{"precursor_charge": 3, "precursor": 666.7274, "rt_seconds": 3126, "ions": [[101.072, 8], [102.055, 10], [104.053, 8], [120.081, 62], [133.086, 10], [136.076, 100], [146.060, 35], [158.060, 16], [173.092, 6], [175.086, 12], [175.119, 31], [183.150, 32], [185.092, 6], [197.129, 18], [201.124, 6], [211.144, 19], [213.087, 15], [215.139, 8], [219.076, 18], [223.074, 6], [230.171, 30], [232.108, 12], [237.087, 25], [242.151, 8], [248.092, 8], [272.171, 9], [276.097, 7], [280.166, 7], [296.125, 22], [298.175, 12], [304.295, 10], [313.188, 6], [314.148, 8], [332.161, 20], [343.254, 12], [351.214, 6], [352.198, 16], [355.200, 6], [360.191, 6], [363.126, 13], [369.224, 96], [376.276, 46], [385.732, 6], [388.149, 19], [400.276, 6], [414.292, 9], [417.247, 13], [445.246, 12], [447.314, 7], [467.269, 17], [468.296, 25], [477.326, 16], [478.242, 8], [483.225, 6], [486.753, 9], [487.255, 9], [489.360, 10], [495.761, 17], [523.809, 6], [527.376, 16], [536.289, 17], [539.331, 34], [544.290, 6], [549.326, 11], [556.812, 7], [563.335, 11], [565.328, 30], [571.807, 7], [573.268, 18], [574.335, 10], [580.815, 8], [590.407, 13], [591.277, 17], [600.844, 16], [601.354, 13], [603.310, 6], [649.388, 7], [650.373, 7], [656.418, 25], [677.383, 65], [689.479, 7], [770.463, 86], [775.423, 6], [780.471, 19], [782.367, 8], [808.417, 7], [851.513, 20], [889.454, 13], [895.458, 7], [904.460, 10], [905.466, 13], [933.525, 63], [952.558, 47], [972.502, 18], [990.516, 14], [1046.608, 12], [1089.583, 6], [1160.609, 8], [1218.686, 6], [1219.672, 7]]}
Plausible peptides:
1. [TMT6plex]-LALENYITALQAVPPR (99%)
PTMs: a TMT 6/10/11-plex tag on the N-terminus
Chemical formula: C89[13C]4H153N22[15N]O25
Theoretical neutral mass: 1997.1513 Da
Matched intensity: 40%
Cleavages seen: 14 of 15
Source protein: Amyloid-beta precursor protein (App, P08592)
Organism: Rattus norvegicus
Measured neutral mass: 1997.160 Da
Fragment annotation: {"immonium Y": 136.076, "y3": 369.224, "b5": 770.463, "b6": 933.525, "y9": 952.558, "y5": 539.331, "y1": 175.119, "cleaved tag": 230.171, "b4": 656.418, "y4": 468.296, "y8": 851.513, "y7": 780.471, "b3": 527.376, "y3-NH3": 352.198, "b7": 1046.608, "b1": 343.254, "immonium E": 102.055, "y2": 272.171, "b2": 414.292, "immonium Q": 101.072, "b9": 1218.686, "y3-H2O": 351.214, "internal ALQ": 313.188}

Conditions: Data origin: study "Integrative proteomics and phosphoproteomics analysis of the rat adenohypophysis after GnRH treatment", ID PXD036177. Sample from Rattus norvegicus. Digestion: trypsin. Spectra were acquired by HCD fragmentation; the instrument was Q Exactive HF.